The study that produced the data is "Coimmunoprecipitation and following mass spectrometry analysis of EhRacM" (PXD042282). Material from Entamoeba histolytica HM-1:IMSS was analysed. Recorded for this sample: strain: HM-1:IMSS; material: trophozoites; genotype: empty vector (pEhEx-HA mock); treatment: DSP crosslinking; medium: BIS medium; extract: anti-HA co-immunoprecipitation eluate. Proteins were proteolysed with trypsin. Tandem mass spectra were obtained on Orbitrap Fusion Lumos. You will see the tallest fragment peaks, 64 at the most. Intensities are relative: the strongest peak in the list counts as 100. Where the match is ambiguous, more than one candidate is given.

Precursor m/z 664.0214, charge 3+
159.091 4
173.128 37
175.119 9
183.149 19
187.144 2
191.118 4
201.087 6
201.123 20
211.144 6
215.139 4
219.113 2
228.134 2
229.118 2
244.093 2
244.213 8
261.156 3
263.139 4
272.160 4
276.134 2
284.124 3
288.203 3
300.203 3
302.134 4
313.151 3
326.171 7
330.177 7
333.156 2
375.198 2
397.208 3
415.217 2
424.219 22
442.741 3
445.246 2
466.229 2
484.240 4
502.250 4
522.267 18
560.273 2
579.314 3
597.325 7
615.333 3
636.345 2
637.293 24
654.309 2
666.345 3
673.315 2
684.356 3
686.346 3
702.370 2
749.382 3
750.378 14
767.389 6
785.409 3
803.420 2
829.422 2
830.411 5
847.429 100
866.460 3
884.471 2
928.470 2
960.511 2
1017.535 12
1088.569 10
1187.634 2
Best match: SIAETISTVAGIPIDFAER
Confidence: 99%
Mods: none; Chemical formula: C88H144N22O30; Calculated monoisotopic mass: 1989.0419 Da; Error: +0.3 ppm; Cleavages seen: 15 of 18; Organism: Entamoeba histolytica; Observed mass: 1989.042 Da
Explained peaks: 175.119 (y1), 375.198 (y3), 522.267 (y4), 637.293 (y5), 750.378 (y6), 847.429 (y7), 424.219 (y7(2+)), 960.511 (y8), 1017.535 (y9), 1088.569 (y10), 1187.634 (y11), 201.123 (b2), 272.160 (b3), 502.250 (b5), 615.333 (b6), 702.370 (b7), 803.420 (b8), 829.422 (y7-H2O), 830.411 (y7-NH3), 415.217 (y7-H2O(2+)), 484.240 (b5-H2O), 597.325 (b6-H2O), 684.356 (b7-H2O), 785.409 (b8-H2O), 884.471 (b9-H2O), 173.128 (a2), 183.149 (internal IP-CO), 187.144 (internal TI-CO), 191.118 (internal FA-CO), 201.087 (internal AE), 211.144 (internal IP), 215.139 (internal TI), 219.113 (internal FA), 228.134 (internal VAG), 229.118 (internal ID), 284.124 (internal AET-H2O), 302.134 (internal AET), 326.171 (internal PID), 673.315 (internal PIDFAE)